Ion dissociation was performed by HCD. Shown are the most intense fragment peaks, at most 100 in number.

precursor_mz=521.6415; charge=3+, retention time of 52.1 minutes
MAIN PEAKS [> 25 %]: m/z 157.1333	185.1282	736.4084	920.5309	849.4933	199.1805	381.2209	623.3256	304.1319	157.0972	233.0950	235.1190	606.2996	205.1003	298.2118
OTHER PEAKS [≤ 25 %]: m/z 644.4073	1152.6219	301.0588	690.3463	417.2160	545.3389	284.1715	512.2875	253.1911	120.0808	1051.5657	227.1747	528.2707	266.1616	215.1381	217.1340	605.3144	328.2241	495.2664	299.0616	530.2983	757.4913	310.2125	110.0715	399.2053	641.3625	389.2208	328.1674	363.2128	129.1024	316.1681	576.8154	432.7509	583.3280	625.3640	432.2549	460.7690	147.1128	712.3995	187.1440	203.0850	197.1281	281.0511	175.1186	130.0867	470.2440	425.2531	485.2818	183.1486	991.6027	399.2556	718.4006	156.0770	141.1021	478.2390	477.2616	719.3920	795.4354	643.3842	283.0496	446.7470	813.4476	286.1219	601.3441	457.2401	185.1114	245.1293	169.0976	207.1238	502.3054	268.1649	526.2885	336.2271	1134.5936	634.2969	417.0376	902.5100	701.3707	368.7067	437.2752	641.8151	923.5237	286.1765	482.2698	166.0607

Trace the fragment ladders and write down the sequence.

The precursor sits at m/z 521.6415 with charge 3+, so the neutral mass is 1561.903 Da.

y ladder, starting at 19.018 for water plus a proton, read from the C-terminus:
y1 147.1128: +128.0950 = K
y2 284.1715: +137.0587 = H
y3 381.2209: +97.0494 = P
y4 495.2664: +114.0455 = N
y5 623.3256: +128.0592 = Q
y6 736.4084: +113.0828 = L/I
y7 849.4933: +113.0849 = L/I
y8 920.5309: +71.0376 = A
y9 1051.5657: +131.0348 = M
y10 1152.6219: +101.0562 = T
Last y -> MH+ (whole peptide): 410.29 = residues not identified by this step

b ions, from the N-terminus, starting at a proton (1.007):
b2 185.1282: +184.1209 = a gap, perhaps A + L/I
b3 298.2118: +113.0836 = L/I
b? 643.3842: +345.1724 = residues not identified by this step

Across the two ladders, b 298.2118 to the complement of y 1152.6219: 113.08 = L/I

Result: {184.1209}LLTMALLQNPHK, incomplete where a mass is shown. L = Leu or Ile.

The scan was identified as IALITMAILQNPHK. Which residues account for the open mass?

184.1209 = IA (calculated 184.121)
The peptide's calculated mass is 1561.901 Da.

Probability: 99%
Fragment matches: 147.11 (y1), 284.17 (y2), 381.22 (y3), 495.27 (y4), 623.33 (y5), 736.41 (y6), 368.71 (y6++), 849.49 (y7), 425.25 (y7++), 920.53 (y8), 460.77 (y8++), 1051.57 (y9), 526.29 (y9++), 1152.62 (y10), 576.82 (y10++), 185.13 (b2), 298.21 (b3), 643.38 (b6), 129.10 (y1-H2O), 130.09 (y1-NH3), 266.16 (y2-H2O), 363.21 (y3-H2O), 478.24 (y4-NH3), 606.30 (y5-NH3), 157.13 (a2), 187.14 (int(IT-CO)), 197.13 (int(IT-H2O)), 199.18 (int(LI-CO)), 203.09 (int(MA)), 205.10 (int(TM-CO)), 207.12 (int(PH-CO)), 215.14 (int(IT)), 227.17 (int(LI)), 233.10 (int(TM)), 235.12 (int(PH)), 286.12 (int(TMA-H2O)), 304.13 (int(TMA)), 310.21 (int(LIT-H2O)), 316.17 (int(MAI)), 328.22 (int(LIT)), 417.22 (int(ITMA)), 110.07 (imm(H))